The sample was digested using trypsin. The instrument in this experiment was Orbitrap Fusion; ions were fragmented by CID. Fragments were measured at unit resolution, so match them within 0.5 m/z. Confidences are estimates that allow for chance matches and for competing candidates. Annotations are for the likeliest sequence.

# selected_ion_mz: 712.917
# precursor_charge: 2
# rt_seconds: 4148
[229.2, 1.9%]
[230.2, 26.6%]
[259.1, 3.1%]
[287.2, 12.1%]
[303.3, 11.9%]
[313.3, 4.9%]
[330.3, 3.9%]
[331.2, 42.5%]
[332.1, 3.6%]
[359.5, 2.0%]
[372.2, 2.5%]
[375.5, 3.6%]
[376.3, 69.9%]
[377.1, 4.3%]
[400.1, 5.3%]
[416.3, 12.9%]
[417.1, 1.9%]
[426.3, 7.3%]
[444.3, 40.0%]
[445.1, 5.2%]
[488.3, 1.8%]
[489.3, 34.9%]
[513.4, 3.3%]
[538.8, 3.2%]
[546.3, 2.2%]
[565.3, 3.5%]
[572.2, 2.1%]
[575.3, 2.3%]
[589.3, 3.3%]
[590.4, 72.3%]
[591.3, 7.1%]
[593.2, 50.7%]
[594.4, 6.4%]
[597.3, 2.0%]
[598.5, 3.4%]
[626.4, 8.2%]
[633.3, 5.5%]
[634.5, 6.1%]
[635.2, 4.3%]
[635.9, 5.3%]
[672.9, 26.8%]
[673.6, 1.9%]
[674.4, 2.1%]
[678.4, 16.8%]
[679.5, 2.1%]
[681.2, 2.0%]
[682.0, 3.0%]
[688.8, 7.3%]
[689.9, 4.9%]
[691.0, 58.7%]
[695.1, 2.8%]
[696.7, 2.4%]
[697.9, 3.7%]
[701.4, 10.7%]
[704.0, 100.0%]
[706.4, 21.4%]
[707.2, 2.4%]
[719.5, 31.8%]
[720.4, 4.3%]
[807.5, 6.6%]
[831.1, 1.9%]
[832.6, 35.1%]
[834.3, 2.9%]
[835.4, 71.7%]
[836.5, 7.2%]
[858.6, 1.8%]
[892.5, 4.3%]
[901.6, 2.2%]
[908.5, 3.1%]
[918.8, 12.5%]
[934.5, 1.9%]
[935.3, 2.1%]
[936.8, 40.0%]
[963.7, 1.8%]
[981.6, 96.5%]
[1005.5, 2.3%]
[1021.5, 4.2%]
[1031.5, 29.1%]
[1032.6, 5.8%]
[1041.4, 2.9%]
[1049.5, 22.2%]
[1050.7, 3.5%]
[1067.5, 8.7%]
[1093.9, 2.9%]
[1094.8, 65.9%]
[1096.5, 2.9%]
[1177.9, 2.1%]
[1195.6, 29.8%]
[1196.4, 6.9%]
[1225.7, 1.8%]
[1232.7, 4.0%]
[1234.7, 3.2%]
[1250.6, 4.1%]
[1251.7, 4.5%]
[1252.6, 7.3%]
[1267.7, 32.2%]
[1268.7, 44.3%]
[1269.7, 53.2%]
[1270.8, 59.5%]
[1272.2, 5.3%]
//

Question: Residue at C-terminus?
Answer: The residue is lysine (K).

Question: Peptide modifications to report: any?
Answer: Yes, record a TMT 6/10/11-plex tag on the N-terminus, methylthio (MMTS) blocking on C3 and a TMT 6/10/11-plex tag on K8.

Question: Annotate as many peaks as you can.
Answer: {"y1 +K(tmt)": 376.3, "y2 +I": 489.3, "y3 +T": 590.4, "y4 +E": 719.5, "y5 +I": 832.6, "y6 +C(mmts)": 981.6, "y7 +I": 1094.8, "b1 +(tmt)-T": 331.2, "b2 +I": 444.3, "b3 +C(mmts)": 593.2, "b4 +I": 706.4, "b5 +E": 835.4, "b7 +TI": 1049.5, "y4-H2O": 701.4, "b2-H2O": 426.3, "b3-H2O": 575.3, "b7-H2O": 1031.5, "a1": 303.3, "a2": 416.3, "a3": 565.3, "a4": 678.4, "a6": 908.5, "a7": 1021.5, "p-H2O++": 704.0, "y1 13C": 377.1, "b2 13C": 445.1, "y3 13C": 591.3, "b3 13C": 594.4, "b4 13C": 707.2, "y4 13C": 720.4, "b5 13C": 836.5, "b7-H2O 13C": 1032.6, "b7 13C": 1050.7}

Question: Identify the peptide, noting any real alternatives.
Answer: (tmt)-TIC(mmts)IETIK(tmt) (0.99)